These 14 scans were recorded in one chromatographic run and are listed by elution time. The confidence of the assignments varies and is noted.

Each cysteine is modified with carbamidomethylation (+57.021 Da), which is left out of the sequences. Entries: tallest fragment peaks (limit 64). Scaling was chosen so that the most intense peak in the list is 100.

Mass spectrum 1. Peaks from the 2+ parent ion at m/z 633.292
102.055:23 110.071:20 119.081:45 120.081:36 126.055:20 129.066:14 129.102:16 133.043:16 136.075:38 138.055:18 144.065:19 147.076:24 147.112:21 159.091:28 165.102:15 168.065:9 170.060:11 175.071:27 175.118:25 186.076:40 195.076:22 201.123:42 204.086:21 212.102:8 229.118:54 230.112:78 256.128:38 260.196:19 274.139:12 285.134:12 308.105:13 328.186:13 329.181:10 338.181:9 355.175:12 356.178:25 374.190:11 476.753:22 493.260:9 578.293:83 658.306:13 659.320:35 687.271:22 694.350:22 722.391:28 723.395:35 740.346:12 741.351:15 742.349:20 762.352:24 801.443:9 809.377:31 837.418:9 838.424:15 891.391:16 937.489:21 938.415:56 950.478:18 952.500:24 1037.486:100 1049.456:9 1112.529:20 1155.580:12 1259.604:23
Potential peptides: no confident match

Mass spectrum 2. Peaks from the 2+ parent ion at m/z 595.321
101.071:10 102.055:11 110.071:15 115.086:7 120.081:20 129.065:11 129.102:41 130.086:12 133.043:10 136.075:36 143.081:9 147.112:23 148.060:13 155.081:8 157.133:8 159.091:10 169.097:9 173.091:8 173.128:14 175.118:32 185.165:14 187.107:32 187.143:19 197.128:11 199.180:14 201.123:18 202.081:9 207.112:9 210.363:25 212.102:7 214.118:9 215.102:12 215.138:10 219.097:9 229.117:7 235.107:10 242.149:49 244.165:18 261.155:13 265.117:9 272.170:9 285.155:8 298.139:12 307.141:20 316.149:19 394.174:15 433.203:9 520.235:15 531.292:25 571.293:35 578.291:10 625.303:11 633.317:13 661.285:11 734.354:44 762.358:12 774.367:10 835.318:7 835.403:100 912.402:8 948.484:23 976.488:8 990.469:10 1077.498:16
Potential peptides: {"GALITYGQNPR": 0.98}
Chemical formula: C52H84N16O16
Backbone bonds with an ion: 7 of 10
Ions assigned: 175.118 (y(1)); 272.170 (y(2)); 571.293 (y(5)); 734.354 (y(6)); 835.403 (y(7)); 948.484 (y(8)); 531.292 (y(9)^2); 129.065 (b(2)); 242.149 (b(3)); 101.071 (a(2)); 136.075 (immonium Y)

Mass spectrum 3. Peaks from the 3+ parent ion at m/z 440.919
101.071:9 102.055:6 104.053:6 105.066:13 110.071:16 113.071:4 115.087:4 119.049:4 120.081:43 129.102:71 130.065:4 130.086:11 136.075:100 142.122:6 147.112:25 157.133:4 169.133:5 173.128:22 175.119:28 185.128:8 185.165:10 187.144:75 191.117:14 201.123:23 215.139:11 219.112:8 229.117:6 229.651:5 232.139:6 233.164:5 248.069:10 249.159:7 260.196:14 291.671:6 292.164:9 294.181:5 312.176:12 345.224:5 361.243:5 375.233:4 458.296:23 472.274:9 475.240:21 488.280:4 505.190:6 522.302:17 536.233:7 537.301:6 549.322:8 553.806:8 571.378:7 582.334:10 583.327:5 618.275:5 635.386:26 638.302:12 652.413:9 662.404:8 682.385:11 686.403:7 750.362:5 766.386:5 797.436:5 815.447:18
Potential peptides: none found

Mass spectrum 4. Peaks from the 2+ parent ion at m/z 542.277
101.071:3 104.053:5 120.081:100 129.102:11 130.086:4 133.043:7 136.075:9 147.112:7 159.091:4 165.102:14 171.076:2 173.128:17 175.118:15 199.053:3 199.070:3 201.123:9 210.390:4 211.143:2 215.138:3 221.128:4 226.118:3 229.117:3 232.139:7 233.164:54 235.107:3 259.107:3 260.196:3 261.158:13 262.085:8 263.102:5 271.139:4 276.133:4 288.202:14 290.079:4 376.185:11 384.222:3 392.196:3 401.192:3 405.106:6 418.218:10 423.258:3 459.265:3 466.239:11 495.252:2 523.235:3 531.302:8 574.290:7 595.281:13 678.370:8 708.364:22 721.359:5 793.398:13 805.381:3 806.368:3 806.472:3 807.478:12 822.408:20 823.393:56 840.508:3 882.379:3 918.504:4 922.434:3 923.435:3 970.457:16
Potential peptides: unassigned

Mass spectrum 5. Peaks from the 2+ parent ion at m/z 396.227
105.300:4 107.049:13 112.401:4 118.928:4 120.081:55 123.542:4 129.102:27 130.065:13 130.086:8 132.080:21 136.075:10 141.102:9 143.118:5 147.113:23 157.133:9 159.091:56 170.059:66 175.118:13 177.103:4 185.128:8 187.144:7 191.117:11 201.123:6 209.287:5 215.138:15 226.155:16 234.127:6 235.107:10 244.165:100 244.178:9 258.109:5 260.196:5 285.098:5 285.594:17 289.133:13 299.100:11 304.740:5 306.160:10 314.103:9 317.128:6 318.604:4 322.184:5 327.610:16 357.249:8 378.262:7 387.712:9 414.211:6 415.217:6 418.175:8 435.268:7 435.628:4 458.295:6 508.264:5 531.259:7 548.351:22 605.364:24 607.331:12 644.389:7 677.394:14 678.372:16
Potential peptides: unknown

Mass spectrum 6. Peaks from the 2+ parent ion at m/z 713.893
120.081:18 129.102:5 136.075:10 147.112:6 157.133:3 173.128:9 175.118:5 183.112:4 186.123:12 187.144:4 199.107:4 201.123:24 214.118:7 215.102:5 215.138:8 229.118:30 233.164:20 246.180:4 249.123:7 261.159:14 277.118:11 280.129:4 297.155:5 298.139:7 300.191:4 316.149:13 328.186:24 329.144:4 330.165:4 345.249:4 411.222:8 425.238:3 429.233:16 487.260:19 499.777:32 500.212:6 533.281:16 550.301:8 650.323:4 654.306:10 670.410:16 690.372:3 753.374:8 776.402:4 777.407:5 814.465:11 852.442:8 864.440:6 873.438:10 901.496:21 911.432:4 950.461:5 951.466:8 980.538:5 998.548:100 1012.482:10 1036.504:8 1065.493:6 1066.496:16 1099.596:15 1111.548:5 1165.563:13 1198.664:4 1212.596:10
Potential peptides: no reliable match
Seems to contain ions of: NVTVTNFTTSWR (2+, m/z 713.36): 175.118 (y(1)); 214.118 (b(2)); 650.323 (y(5)); 911.432 (y(7)); 1012.482 (y(8)); 1111.548 (y(9)); 1212.596 (y(10))

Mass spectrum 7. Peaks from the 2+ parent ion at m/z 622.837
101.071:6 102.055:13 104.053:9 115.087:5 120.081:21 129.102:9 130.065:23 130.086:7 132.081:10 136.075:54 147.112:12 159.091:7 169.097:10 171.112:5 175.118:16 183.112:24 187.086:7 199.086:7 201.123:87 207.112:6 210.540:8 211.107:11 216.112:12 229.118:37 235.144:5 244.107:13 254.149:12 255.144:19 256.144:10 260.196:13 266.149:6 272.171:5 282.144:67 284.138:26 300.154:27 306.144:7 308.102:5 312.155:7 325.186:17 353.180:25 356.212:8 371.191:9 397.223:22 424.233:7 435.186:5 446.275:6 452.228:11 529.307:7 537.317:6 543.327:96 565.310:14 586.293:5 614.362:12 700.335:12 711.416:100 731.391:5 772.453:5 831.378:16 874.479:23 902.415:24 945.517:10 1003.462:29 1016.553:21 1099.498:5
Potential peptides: {"VEAAKEIEDIK": 0.45, "another sequence or form": 0.55}
Ions assigned: 147.112 (y(1)); 260.196 (y(2)); 874.479 (y(7)); 945.517 (y(8)); 1016.553 (y(9)); 229.118 (b(2)); 300.154 (b(3)); 371.191 (b(4)); 129.102 (y(1)-H2O); 130.086 (y(1)-NH3); 211.107 (b(2)-H2O); 282.144 (b(3)-H2O); 353.180 (b(4)-H2O); 201.123 (a(2)); 102.055 (immonium E)

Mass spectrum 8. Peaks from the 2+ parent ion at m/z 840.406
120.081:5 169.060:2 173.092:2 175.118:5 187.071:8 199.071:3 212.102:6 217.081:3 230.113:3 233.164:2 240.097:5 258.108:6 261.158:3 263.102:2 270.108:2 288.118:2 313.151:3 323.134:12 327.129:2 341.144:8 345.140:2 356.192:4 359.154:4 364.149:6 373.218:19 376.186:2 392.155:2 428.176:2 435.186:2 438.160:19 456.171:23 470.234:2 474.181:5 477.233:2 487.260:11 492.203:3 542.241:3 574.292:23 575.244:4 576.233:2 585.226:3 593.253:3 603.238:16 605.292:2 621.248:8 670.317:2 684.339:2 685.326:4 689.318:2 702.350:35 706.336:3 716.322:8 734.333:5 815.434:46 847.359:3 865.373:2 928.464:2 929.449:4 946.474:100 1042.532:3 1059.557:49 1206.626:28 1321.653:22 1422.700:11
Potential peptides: unidentified

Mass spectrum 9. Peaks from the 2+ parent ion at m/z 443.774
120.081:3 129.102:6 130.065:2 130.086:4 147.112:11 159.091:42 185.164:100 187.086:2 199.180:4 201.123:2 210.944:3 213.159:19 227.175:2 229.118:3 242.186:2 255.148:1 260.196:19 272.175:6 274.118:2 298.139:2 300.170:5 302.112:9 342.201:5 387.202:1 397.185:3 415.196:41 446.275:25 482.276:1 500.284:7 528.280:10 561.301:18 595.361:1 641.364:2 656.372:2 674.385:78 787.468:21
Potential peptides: {"VILDWLK": 0.98}
Chemical formula: C44H71N9O10
Backbone bonds with an ion: 6 of 6
Ions assigned: 147.112 (y(1)); 260.196 (y(2)); 446.275 (y(3)); 561.301 (y(4)); 674.385 (y(5)); 787.468 (y(6)); 213.159 (b(2)); 129.102 (y(1)-H2O); 130.086 (y(1)-NH3); 242.186 (y(2)-H2O); 656.372 (y(5)-H2O); 185.164 (a(2)); 199.180 (int IL-CO); 201.123 (int LD-CO); 227.175 (int IL); 229.118 (int LD); 272.175 (int WL-CO); 274.118 (int DW-CO); 300.170 (int WL); 302.112 (int DW); 342.201 (int ILD); 415.196 (int LDW); 528.280 (int ILDW); 159.091 (immonium W)

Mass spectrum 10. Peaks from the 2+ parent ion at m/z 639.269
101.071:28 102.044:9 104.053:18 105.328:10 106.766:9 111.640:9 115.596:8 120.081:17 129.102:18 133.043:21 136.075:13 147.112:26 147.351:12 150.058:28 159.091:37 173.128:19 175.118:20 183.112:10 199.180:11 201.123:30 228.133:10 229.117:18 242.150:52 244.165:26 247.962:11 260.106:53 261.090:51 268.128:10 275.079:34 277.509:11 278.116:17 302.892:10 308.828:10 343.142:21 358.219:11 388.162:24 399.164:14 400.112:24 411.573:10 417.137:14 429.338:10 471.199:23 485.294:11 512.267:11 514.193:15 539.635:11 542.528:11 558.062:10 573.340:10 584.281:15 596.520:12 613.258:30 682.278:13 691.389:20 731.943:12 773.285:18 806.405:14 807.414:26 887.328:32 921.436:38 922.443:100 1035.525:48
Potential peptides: not identified

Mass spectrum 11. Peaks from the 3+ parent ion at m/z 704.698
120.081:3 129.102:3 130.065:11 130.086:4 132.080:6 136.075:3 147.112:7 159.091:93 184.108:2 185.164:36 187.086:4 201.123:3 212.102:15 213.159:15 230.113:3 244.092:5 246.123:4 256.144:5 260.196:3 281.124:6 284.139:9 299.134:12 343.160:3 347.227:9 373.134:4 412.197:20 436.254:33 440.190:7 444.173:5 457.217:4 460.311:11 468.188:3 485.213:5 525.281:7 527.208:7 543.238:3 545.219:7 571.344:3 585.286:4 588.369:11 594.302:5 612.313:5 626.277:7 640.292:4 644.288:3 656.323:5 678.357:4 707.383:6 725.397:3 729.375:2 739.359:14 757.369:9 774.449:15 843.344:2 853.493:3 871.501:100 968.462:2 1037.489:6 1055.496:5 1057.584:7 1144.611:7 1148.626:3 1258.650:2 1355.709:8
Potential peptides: unidentified

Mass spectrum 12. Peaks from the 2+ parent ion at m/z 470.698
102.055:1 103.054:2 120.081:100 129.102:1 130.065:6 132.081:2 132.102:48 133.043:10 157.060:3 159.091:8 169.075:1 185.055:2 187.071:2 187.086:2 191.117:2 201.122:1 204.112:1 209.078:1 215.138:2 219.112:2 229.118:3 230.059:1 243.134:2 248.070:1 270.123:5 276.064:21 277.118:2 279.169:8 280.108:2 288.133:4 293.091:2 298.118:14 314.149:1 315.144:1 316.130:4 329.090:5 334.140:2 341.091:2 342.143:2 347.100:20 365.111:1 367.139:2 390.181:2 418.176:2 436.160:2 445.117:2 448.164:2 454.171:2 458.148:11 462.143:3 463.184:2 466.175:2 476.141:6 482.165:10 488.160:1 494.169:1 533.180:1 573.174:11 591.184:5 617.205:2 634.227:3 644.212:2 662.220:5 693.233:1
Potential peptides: {"EWCDAFL": 0.40, "another sequence or form": 0.60}
Ions assigned: 132.102 (y(1)); 279.169 (y(2)); 316.130 (b(2)); 591.184 (b(4)); 662.220 (b(5)); 298.118 (b(2)-H2O); 458.148 (b(3)-H2O); 573.174 (b(4)-H2O); 644.212 (b(5)-H2O); 102.055 (a(1)); 288.133 (a(2)); 448.164 (a(3)); 634.227 (a(5)); 187.071 (int DA); 191.117 (int AF-CO); 219.112 (int AF); 248.070 (int CD-CO); 276.064 (int CD); 334.140 (int DAF); 347.100 (int CDA); 462.143 (int WCD); 494.169 (int CDAF); 533.180 (int WCDA); 120.081 (immonium F); 133.043 (immonium C(cam)); 159.091 (immonium W)

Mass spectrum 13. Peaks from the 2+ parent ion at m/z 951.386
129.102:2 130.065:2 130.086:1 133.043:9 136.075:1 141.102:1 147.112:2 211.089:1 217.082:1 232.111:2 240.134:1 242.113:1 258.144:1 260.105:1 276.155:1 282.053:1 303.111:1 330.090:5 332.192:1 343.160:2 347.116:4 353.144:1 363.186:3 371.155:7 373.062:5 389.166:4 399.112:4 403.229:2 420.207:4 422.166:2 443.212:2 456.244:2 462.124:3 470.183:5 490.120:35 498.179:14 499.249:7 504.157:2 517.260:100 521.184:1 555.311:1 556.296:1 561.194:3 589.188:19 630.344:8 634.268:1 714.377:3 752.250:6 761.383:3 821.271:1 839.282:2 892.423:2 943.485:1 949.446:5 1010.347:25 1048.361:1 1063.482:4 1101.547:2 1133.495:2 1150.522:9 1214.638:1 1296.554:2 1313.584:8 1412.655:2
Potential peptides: unidentified

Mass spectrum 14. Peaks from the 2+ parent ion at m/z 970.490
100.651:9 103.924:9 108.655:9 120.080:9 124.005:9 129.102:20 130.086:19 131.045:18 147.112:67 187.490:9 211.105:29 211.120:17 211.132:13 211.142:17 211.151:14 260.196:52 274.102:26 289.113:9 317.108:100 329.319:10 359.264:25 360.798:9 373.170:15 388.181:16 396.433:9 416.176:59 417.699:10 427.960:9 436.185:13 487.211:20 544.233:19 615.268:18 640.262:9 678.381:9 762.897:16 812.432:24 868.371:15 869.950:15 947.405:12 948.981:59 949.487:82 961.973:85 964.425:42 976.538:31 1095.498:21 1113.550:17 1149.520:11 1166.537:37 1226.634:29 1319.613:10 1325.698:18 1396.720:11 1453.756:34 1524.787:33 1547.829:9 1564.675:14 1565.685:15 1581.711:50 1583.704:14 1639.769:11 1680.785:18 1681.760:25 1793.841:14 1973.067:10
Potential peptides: none found

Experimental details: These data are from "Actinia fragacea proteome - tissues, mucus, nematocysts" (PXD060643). Derived from Actinia fragacea. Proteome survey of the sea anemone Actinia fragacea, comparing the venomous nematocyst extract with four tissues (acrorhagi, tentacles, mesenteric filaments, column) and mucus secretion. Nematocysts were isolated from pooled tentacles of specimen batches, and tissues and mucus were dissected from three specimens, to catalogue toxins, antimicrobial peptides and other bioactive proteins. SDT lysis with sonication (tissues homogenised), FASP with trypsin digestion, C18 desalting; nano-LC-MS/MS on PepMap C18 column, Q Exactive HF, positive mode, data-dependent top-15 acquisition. Experimental condition: material: nematocysts; extract: SDT buffer protein extract, trypsin digest. Protease: trypsin. These spectra were measured on Q Exactive HF.